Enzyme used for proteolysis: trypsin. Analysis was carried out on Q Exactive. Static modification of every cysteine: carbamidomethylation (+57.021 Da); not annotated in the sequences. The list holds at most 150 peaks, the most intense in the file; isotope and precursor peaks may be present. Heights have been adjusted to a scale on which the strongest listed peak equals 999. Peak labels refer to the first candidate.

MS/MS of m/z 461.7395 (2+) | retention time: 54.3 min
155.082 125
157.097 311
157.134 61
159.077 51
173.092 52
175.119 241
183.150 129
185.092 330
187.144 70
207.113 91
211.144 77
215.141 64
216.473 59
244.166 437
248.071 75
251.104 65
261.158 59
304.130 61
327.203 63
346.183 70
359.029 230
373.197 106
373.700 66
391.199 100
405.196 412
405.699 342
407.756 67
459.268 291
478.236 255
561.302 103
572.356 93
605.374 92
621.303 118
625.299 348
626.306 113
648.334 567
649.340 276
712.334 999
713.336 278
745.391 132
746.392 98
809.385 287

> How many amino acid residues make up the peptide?
It contains 8 residues.

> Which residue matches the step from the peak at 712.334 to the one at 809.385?
Subtraction gives 97.051, which matches the residue mass of proline (P) (97.053).

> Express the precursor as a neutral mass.
921.464 Da, where the mass equals 2 times (m/z − 1.00728).

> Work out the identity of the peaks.
y2 = 244.166, y3 = 391.199, y4 = 478.236, y5 = 625.299, y6 = 712.334, y7 = 809.385, y7^2 = 405.196, b2 = 211.144, y3-CH4SO = 327.203, y5-CH4SO = 561.302, y6-CH4SO = 648.334, y7-CH4SO = 745.391, y7-CH4SO^2 = 373.197, a2 = 183.150, internal PS-CO = 157.097, internal PS = 185.092, y7-CH4SO^2 M+1 = 373.700, y7^2 M+1 = 405.699, y5 M+1 = 626.306, y6-CH4SO M+1 = 649.340, y6 M+1 = 713.336, y7-CH4SO M+1 = 746.392

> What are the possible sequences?
* LPSFSM(+15.99)PK [0.99]